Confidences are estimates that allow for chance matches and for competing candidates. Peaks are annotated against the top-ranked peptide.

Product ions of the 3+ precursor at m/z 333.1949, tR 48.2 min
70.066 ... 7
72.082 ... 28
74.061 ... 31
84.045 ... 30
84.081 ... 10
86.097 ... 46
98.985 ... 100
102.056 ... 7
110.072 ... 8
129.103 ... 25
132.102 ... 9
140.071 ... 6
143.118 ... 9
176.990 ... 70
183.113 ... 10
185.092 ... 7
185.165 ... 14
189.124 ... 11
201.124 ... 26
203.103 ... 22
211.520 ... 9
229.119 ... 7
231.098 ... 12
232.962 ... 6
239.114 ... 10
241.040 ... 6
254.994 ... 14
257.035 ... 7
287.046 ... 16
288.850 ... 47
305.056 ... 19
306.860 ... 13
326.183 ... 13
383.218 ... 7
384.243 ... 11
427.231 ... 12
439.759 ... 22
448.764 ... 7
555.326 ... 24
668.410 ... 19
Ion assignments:
y1 +L 132.10
y2 +G 189.12
y3 +H 326.18
y4 +T 427.23
y5 +K 555.33
y6 +L 668.41
y7^2 +V 384.24
y8^2 +E 448.76
b2 +TE 231.10
y8-H2O^2 439.76
a1 74.06
a2 203.10
Imm-V 72.08
Imm-E-H2O 84.05
Imm-K-NH3 84.08
Imm-L/I 86.10
Imm-E 102.06
Imm-H 110.07
Interpretation: TEVLKTHGL (confident)
Formula: C44H76N12O14 | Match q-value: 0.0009 | Protein: Large ribosomal subunit protein uL13 (RPL13A, P40429) | Species: Homo sapiens | Observed mass: 996.563 Da

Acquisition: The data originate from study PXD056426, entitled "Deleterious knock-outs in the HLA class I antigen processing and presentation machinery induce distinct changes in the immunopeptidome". Taxonomy: Homo sapiens. The sample: strain: HAP1; material: cultured cells; extract: HLA class I immunopeptides (W6/32 immunoprecipitation). The samples were not digested with a protease. Precursors were fragmented using HCD; instrument: Q Exactive HF.